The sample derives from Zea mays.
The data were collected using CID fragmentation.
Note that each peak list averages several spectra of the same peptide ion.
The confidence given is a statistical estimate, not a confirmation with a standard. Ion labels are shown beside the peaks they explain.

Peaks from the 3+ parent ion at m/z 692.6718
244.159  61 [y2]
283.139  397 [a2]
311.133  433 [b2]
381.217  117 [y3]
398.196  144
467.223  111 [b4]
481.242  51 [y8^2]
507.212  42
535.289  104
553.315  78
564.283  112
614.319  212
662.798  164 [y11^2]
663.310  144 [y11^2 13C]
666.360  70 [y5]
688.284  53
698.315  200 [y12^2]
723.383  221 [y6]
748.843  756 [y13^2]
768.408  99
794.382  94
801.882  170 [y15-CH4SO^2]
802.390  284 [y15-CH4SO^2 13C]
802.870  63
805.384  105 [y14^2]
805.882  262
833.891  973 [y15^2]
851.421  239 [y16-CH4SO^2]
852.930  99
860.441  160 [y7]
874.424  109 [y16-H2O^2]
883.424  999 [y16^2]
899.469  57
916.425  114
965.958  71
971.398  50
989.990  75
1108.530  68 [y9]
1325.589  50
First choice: FYVGLTASEM(ox)THGWVHPK
ID confidence: almost certain, 99%
Chemical formula: C96H138N24O26S
Calculated mass: 2074.9935 Da
Matched intensity: 77%
Order not shown by the fragments: F1-Y2, S8-E9, W14-V15, P17-K18